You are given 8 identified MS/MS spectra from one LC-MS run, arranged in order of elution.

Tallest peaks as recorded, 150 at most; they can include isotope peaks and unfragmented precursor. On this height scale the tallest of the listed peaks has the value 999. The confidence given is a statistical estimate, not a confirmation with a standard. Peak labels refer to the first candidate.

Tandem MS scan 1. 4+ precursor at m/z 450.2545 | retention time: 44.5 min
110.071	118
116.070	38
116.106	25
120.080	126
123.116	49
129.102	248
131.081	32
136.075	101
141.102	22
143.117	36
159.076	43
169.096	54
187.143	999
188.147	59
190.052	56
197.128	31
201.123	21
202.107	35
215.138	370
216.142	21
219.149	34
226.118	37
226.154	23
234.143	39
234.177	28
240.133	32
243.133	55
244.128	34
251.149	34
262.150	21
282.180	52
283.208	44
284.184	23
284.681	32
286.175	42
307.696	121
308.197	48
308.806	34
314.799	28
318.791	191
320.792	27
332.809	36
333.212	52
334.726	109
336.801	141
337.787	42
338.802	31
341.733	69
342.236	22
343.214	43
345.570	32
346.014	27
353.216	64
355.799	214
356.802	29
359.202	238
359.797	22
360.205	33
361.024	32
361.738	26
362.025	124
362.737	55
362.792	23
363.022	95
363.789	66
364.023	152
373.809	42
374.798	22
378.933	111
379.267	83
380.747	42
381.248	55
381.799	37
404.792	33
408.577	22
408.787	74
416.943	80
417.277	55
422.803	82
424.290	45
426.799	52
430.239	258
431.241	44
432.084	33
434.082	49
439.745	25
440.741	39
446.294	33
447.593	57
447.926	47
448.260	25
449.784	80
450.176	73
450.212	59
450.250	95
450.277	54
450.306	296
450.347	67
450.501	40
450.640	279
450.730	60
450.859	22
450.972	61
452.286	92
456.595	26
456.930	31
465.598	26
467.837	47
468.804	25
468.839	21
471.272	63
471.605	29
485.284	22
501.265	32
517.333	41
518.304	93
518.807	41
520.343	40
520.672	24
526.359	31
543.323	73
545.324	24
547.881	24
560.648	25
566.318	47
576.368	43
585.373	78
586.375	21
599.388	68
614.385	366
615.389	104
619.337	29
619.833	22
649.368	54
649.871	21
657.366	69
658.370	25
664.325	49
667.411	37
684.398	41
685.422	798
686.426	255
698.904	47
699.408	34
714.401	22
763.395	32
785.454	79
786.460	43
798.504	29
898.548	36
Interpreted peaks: 110.071 imm. H, 116.070 y1, 131.081 a2, 136.075 imm. Y, 159.076 b2, 359.202 y3, 360.205 y3 iso1, 430.239 y4, 431.241 y4 iso1, 450.250 precursor 4+, 501.265 b5, 518.304 y9 2+, 518.807 y9 2+ iso1, 543.323 y5, 566.318 y15 3+, 619.337 b11-H2O 2+, 619.833 b11-H2O 2+ iso1, 649.368 y11 2+, 649.871 y11 2+ iso1, 657.366 y6, 658.370 y6 iso1, 664.325 b6, 698.904 y12 2+, 699.408 y12 2+ iso1, 763.395 b7, 785.454 y7, 786.460 y7 iso1, 898.548 y8
Match: TGDKVYVHLKNLASRP
Confidence in the match: very strong
Matched intensity: 16% | Protein: Ceruloplasmin (CP, P00450) | Order not shown by the fragments: D3-K4, S14-R15

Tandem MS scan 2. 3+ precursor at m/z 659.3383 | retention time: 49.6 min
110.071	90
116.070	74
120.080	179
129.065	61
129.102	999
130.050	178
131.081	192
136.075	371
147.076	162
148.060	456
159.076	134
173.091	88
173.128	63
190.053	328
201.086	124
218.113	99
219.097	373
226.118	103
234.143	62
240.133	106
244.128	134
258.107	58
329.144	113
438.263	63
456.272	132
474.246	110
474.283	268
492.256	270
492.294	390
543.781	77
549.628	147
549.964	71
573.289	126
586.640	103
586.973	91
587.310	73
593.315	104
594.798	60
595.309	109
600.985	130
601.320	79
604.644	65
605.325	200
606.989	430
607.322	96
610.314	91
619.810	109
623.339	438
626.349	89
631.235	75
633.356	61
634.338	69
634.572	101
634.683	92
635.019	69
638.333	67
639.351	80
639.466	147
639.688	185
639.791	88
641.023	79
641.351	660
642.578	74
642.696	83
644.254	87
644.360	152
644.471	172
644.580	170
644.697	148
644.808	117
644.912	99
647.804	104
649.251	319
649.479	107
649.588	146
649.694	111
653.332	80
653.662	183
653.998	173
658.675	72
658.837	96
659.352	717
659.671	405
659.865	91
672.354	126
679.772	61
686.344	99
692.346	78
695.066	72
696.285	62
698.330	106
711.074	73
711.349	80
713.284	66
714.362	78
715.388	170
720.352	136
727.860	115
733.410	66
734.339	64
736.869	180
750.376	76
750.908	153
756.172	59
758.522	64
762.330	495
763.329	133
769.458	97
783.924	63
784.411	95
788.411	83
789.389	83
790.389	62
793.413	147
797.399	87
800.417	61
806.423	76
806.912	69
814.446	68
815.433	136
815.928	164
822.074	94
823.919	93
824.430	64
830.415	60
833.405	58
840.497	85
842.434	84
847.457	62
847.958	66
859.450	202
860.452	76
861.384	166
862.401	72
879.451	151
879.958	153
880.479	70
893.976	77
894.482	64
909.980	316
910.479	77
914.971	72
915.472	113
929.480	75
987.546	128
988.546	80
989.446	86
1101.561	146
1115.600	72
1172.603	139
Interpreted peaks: 129.065 y1-H2O, 130.050 y1-NH3, 147.076 y1, 226.118 b2, 244.128 y2, 653.332 precursor-H2O 3+, 653.662 precursor-NH3 3+, 653.998 precursor-NH3 3+ iso1, 672.354 b7-H2O, 915.472 b9
Match: PQPQAAPPQQPAAPPQQPQ
Confidence in the match: strong
Matched intensity: 6% | Protein: Transcription factor SOX-9 (SOX9, P48436) | Order not shown by the fragments: P1-Q2, P3-Q9, Q10-Q17

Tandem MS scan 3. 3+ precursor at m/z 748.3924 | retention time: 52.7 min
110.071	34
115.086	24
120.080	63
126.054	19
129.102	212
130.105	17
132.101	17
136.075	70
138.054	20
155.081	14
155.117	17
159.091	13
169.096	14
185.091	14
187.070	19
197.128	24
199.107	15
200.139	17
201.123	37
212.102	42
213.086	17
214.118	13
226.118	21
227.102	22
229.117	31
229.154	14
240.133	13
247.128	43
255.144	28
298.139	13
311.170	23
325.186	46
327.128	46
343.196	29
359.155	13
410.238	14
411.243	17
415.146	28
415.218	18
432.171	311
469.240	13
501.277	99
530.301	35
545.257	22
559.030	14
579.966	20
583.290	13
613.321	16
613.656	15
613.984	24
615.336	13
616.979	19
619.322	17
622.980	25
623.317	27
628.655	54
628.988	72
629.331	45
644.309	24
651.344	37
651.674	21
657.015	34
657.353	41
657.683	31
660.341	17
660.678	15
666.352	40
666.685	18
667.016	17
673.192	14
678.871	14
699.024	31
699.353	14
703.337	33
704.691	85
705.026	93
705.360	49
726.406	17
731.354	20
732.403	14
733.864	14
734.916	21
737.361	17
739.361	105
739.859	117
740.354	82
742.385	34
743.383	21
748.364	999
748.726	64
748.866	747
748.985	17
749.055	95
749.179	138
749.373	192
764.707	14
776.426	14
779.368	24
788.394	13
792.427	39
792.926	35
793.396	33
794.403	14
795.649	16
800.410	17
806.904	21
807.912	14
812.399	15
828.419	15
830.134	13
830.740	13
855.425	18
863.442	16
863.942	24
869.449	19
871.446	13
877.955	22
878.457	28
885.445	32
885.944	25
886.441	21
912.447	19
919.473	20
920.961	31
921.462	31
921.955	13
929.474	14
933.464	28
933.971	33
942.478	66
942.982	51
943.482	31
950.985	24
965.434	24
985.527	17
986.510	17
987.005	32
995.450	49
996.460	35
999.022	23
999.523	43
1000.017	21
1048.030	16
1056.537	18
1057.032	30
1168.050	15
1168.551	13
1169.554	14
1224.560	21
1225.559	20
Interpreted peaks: 132.101 y1, 229.117 y2-H2O, 247.128 y2, 325.186 b3-H2O, 343.196 b3, 469.240 b5-H2O, 726.406 b14-NH3 2+, 734.916 b14 2+, 742.385 precursor-H2O 3+, 792.427 b15 2+, 792.926 b15 2+ iso1, 869.449 b17-NH3 2+, 877.955 b17 2+, 878.457 b17 2+ iso1, 942.478 b18 2+, 942.982 b18 2+ iso1, 943.482 b18 2+ iso2, 950.985 y18 2+, 986.510 y19 2+, 987.005 y19 2+ iso1, 999.022 b19 2+, 999.523 b19 2+ iso1, 1000.017 b19 2+ iso2, 1048.030 b20-NH3 2+, 1056.537 b20 2+, 1057.032 b20 2+ iso1
Match: (ac)-TKAGSKGGNLRDKLDGNELDL
Confidence in the match: strong
Matched intensity: 11% | Protein: Leucine-rich repeat-containing protein 59 (LRRC59, Q96AG4) | Order not shown by the fragments: T1-K2, G4-L14, G16-N17

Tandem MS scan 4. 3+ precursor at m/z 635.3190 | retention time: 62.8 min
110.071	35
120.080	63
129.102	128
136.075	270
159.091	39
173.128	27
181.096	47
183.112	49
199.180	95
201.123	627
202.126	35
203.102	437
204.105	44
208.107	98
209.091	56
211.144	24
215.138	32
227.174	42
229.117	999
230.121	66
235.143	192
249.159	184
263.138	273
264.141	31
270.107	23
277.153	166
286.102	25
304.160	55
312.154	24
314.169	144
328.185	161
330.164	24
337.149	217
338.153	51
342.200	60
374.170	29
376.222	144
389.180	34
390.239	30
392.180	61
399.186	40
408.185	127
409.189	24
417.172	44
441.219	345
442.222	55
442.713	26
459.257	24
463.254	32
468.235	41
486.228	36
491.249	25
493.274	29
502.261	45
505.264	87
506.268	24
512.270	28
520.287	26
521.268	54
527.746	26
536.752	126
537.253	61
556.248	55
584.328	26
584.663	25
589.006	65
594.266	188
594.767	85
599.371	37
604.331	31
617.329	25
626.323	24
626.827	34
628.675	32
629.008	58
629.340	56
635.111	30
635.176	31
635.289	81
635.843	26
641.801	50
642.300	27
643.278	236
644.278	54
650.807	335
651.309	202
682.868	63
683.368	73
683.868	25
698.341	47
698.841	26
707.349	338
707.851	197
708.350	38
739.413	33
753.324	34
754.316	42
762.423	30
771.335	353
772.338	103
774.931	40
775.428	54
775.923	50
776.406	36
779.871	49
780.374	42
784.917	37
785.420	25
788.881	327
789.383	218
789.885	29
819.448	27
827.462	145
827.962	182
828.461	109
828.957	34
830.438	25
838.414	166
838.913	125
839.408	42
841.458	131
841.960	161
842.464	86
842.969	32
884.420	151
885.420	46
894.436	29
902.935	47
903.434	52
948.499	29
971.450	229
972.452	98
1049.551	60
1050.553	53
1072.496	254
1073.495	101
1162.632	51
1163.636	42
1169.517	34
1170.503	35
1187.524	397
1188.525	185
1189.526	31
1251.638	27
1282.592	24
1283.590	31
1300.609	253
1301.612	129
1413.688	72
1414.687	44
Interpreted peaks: 110.071 imm. H, 136.075 imm. Y, 199.180 int. LL-CO, 201.123 a2, 202.126 a2 iso1, 227.174 int. LL, 229.117 b2, 230.121 b2 iso1, 235.143 int. VY-CO, 249.159 int. YL-CO, 263.138 int. VY, 264.141 int. VY iso1, 277.153 int. YL, 304.160 y2, 312.154 int. LDT-H2O, 328.185 b3, 330.164 int. LDT, 342.200 int. LLD, 374.170 int. EVY-H2O, 376.222 int. VYL, 390.239 int. YLL, 392.180 int. EVY, 441.219 y3, 442.222 y3 iso1, 442.713 y7 2+, 463.254 a4, 486.228 y8 2+, 491.249 b4, 505.264 int. EVYL, 506.268 int. EVYL iso1, 527.746 y9-H2O 2+, 536.752 y9 2+, 537.253 y9 2+ iso1, 556.248 y4, 594.266 y10 2+, 594.767 y10 2+ iso1, 604.331 b5, 641.801 y11-H2O 2+, 642.300 y11-H2O 2+ iso1, 643.278 y5, 644.278 y5 iso1, 650.807 y11 2+, 651.309 y11 2+ iso1, 698.341 y12-H2O 2+, 698.841 y12-H2O 2+ iso1, 707.349 y12 2+, 707.851 y12 2+ iso1, 708.350 y12 2+ iso2, 753.324 y6-H2O, 771.335 y6, 772.338 y6 iso1, 779.871 y13-H2O 2+, 780.374 y13-H2O 2+ iso1, 788.881 y13 2+, 789.383 y13 2+ iso1, 789.885 y13 2+ iso2, 838.414 y14 2+, 838.913 y14 2+ iso1, 839.408 y14 2+ iso2, 884.420 y7, 885.420 y7 iso1, 902.935 y15 2+, 903.434 y15 2+ iso1, 971.450 y8, 972.452 y8 iso1, 1072.496 y9, 1073.495 y9 iso1, 1169.517 y10-H2O, 1170.503 y10-NH3, 1187.524 y10, 1188.525 y10 iso1, 1189.526 y10 iso2, 1282.592 y11-H2O, 1283.590 y11-NH3, 1300.609 y11, 1301.612 y11 iso1, 1413.688 y12, 1414.687 y12 iso1
Match: VEVYLLDTSIQSDHRE
Confidence in the match: very strong
Matched intensity: 70% | Protein: Proprotein convertase subtilisin/kexin type 9 (PCSK9, Q8NBP7) | Order not shown by the fragments: R15-E16

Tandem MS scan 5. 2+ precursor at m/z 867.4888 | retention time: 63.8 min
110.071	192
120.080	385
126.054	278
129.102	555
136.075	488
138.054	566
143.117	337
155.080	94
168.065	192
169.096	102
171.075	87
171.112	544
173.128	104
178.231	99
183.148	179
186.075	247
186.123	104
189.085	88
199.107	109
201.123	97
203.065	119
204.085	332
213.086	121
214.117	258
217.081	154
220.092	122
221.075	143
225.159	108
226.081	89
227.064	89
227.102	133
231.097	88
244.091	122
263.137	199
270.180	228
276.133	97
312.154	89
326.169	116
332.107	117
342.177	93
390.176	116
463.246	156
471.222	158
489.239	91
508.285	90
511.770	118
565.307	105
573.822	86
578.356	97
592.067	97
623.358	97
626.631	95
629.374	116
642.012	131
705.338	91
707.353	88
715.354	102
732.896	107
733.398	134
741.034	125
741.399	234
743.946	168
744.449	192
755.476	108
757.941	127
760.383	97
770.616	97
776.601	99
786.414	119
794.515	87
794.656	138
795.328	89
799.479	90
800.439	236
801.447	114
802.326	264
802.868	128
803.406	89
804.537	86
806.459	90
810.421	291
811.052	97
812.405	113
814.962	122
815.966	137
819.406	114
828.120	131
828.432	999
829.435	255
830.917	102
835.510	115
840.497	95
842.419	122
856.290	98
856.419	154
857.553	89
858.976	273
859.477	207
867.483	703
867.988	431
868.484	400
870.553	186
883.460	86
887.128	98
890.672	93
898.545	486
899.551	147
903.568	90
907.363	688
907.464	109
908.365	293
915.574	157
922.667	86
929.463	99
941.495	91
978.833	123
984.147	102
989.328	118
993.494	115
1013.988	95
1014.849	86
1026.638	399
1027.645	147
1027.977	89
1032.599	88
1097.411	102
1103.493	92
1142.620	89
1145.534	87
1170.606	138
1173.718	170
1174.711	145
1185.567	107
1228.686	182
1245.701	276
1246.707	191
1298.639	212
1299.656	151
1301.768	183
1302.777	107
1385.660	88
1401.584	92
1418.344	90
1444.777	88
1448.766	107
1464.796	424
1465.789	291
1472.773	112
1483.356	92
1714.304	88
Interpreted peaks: 120.080 imm. F, 136.075 imm. Y, 143.117 a2, 171.112 b2, 203.065 y2-NH3, 220.092 y2, 270.180 b3, 342.177 int. QNV, 390.176 int. FQN, 578.356 b10-H2O 2+, 629.374 int. PLRYV, 732.896 y12 2+, 733.398 y12 2+ iso1, 757.941 b13 2+, 799.479 b7, 814.962 b14 2+, 858.976 precursor-NH3 2+, 859.477 precursor-NH3 2+ iso1, 867.483 precursor 2+, 867.988 precursor 2+ iso1, 868.484 precursor 2+ iso2, 870.553 a8, 898.545 b8, 899.551 b8 iso1, 1026.638 b9, 1027.645 b9 iso1, 1173.718 b10, 1301.768 b11, 1302.777 b11 iso1, 1464.796 y12, 1465.789 y12 iso1
Match: GIVPLRYVKFQNVNS
Confidence in the match: very strong
Matched intensity: 31% | Protein: Thioredoxin-like protein 1 (TXNL1, O43396) | Order not shown by the fragments: G1-I2, P4-Y7, N12-V13
Likely also present: LPSRTWSPPFESEDS [z=2] - 221.075 y2, 741.399 b6, 828.432 b7, 907.363 y8, 1298.639 b11

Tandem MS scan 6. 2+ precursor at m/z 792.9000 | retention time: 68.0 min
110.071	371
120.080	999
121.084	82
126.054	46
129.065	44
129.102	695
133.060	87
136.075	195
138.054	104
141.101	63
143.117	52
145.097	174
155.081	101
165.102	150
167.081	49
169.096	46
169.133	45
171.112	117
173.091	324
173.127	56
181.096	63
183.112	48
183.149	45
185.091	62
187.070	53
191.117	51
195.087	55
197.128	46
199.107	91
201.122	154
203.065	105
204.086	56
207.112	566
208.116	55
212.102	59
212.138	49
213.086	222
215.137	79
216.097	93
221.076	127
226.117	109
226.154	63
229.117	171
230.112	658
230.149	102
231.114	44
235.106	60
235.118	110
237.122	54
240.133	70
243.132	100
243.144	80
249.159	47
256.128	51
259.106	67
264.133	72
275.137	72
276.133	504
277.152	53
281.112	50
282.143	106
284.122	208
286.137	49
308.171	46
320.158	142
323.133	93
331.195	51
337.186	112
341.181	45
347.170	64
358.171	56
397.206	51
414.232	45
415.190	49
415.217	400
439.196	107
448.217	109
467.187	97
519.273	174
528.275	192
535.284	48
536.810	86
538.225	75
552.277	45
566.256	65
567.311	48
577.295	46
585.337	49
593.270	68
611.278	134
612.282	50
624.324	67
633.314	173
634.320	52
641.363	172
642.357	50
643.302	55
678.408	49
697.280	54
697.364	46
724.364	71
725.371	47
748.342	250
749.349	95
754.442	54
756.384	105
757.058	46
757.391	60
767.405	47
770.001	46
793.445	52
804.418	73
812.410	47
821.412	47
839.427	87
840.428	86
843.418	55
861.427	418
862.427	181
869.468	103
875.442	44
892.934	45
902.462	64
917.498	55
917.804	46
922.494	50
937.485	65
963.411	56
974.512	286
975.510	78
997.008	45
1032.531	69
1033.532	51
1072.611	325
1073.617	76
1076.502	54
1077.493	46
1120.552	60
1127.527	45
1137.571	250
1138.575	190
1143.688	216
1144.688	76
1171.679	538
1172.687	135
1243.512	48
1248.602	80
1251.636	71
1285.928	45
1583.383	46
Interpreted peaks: 120.080 imm. F, 121.084 imm. F iso1, 136.075 imm. Y, 145.097 a2, 155.081 b2-H2O, 173.091 b2, 203.065 y2-H2O, 221.076 y2, 286.137 int. GID, 320.158 b3, 347.170 int. AFQ, 358.171 int. DNK, 414.232 int. KGID, 415.190 int. DNKG, 439.196 int. FQY, 448.217 b4, 519.273 y5, 552.277 int. FQYI, 593.270 b5-H2O, 611.278 b5, 612.282 b5 iso1, 633.314 y6, 634.320 y6 iso1, 724.364 b6, 725.371 b6 iso1, 748.342 y7, 749.349 y7 iso1, 843.418 y8-H2O, 861.427 y8, 862.427 y8 iso1, 974.512 y9, 975.510 y9 iso1, 1120.552 y10-NH3, 1137.571 y10, 1138.575 y10 iso1, 1248.602 y11-NH3, 1251.636 b11
Match: TAFQYIIDNKGIDS
Confidence in the match: very strong
Matched intensity: 32% | Protein: Cathepsin S (CTSS, P25774) | Order not shown by the fragments: T1-A2, K10-G11, D13-S14

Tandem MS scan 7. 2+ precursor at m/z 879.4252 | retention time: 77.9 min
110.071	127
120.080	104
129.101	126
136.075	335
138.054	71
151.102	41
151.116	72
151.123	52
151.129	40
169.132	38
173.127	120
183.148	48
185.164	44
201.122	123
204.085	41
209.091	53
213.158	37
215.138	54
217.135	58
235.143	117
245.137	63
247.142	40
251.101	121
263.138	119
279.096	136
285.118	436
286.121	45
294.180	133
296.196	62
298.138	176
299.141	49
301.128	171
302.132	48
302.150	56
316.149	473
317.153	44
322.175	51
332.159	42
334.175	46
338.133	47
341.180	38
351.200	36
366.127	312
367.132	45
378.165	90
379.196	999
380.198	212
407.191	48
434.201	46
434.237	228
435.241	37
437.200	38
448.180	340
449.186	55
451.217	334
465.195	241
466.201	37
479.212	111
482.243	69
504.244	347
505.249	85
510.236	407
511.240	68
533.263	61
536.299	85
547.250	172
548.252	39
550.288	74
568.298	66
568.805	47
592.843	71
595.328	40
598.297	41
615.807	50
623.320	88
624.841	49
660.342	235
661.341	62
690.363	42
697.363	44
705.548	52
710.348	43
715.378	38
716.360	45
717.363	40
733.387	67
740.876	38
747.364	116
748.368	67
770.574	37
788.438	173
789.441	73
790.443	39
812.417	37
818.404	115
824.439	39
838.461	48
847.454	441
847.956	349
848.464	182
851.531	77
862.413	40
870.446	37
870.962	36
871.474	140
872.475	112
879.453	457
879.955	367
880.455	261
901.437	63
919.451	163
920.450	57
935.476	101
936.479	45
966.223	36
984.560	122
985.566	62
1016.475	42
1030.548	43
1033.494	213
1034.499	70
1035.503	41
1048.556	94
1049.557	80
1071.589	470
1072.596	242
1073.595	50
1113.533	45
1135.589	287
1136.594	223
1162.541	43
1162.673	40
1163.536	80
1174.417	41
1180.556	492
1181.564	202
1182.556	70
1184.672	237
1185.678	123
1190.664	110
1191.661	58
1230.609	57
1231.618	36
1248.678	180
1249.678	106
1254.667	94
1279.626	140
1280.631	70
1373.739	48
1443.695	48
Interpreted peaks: 110.071 imm. H, 120.080 imm. F, 136.075 imm. Y, 173.127 a2, 201.122 b2, 285.118 y2, 286.121 y2 iso1, 298.138 b3-H2O, 299.141 b3-H2O iso1, 316.149 b3, 317.153 b3 iso1, 366.127 int. SDY, 367.132 int. SDY iso1, 378.165 int. DYV, 434.201 int. FNTA, 448.180 y3, 449.186 y3 iso1, 451.217 y8-H2O 2+, 465.195 int. SDYV, 466.201 int. SDYV iso1, 479.212 b4, 547.250 y4, 548.252 y4 iso1, 660.342 y5, 661.341 y5 iso1, 747.364 y6, 748.368 y6 iso1, 818.404 y7, 901.437 y8-H2O, 919.451 y8, 920.450 y8 iso1, 1016.475 y9-NH3, 1033.494 y9, 1034.499 y9 iso1, 1035.503 y9 iso2, 1162.541 y10-H2O, 1163.536 y10-NH3, 1180.556 y10, 1181.564 y10 iso1, 1279.626 y11, 1280.631 y11 iso1
Match: ISDYVFNTASLVYHE
Confidence in the match: very strong
Matched intensity: 34% | Protein: Lipopolysaccharide-binding protein (LBP, P18428) | Order not shown by the fragments: I1-S2, H14-E15

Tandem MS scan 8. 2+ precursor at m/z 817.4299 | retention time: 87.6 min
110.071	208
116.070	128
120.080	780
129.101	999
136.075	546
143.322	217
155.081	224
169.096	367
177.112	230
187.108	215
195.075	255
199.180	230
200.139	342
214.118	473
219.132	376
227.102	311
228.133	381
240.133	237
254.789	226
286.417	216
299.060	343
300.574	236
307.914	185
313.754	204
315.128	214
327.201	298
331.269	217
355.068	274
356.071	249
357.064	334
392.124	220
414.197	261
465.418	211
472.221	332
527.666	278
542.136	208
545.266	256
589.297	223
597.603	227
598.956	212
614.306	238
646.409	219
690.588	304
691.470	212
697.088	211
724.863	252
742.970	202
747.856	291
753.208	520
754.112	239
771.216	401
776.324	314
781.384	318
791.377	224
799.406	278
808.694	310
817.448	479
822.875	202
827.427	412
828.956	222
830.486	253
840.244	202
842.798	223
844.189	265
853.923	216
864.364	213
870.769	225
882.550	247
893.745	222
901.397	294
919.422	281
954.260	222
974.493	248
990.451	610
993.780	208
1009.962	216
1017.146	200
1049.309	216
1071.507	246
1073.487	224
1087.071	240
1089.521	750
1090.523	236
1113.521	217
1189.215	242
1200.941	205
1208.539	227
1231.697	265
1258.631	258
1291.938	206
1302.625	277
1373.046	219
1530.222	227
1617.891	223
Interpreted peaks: 169.096 b2-H2O, 187.108 b2, 219.132 y2, 240.133 b3-H2O, 589.297 b6, 901.397 b9-H2O, 919.422 b9, 990.451 b10, 1071.507 b11-H2O, 1089.521 b11, 1090.523 b11 iso1, 1302.625 b13
Match: VSASMISNEAVVNILS
Confidence in the match: strong
Matched intensity: 15% | Protein: Endoglin (ENG, P17813) | Order not shown by the fragments: V1-S2, A3-I6, S7-E9, V12-N13, L15-S16

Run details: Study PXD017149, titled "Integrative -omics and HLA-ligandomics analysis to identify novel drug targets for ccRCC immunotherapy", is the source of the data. organism=Homo sapiens. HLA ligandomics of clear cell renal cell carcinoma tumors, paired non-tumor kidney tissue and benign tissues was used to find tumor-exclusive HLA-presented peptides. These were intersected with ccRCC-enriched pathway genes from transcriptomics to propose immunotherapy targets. Conditions of this sample: material: tumor tissue; clinical group: clear cell renal cell carcinoma; extract: HLA class II peptides (Tü39 and L243 immunoprecipitation). Protease: none. Instrument and fragmentation method: LTQ Orbitrap, HCD.